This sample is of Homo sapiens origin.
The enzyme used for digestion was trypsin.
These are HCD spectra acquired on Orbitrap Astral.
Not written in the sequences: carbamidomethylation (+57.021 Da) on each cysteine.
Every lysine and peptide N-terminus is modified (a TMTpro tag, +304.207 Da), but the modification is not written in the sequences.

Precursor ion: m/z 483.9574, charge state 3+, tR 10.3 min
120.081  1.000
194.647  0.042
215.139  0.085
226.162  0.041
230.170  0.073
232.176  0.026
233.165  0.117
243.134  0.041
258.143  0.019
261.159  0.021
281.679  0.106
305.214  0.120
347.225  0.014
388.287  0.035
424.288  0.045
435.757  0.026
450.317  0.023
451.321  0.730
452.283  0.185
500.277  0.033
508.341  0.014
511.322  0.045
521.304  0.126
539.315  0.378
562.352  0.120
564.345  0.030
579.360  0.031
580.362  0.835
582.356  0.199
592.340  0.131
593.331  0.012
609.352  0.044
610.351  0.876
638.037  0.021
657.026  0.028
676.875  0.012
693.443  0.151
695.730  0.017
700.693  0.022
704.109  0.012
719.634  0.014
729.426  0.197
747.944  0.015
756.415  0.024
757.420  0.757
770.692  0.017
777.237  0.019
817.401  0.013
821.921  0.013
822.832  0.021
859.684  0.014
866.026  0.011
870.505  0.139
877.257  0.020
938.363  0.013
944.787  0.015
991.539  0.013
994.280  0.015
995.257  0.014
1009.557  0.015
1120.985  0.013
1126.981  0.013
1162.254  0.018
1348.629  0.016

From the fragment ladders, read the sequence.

The 3+ precursor at m/z 483.9574 corresponds to a neutral mass of 1448.850 Da.

y-ion ladder, read starting at the C-terminus, from H2O plus a proton (19.018):
y1 451.321: +432.303 = K(+304.21)
y2 580.362: +129.041 = E
y3 693.443: +113.081 = L/I
What remains between the final y ion and the whole peptide (MH+)? 756.41 = residues not identified by this step

b ladder as read from the N-terminus, with a proton (1.007) as the base:
b1 452.283: +451.276 = F with the terminal +304.21
b2 539.315: +87.032 = S
b3 610.351: +71.036 = A
b4 757.420: +147.069 = F
b5 870.505: +113.085 = L/I
Going from the last b ion to the whole peptide (MH+ minus water): 561.34 = a mass that would fit E + K(+304.21)

Peptide matched to the spectrum: FSAFLEK, computed mass 1448.852 Da. The ladders do not distinguish L from I.

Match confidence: 99%
Annotated peaks: Imm-F at 120.08, internal-LE-CO at 215.14, y1++ at 226.16, internal-FL-CO at 233.17, internal-LE at 243.13, internal-FL at 261.16, y2-H2O++ at 281.68, cleaved tag at 305.21, y3++ at 347.23, a1+ at 424.29, y1+ at 451.32, b1+ at 452.28, a2+ at 511.32, b2-H2O+ at 521.30, b2+ at 539.32, y2-H2O+ at 562.35, y2+ at 580.36, a3+ at 582.36, b3-H2O+ at 592.34, b3+ at 610.35, y3+ at 693.44, a4+ at 729.43, b4+ at 757.42, b5+ at 870.51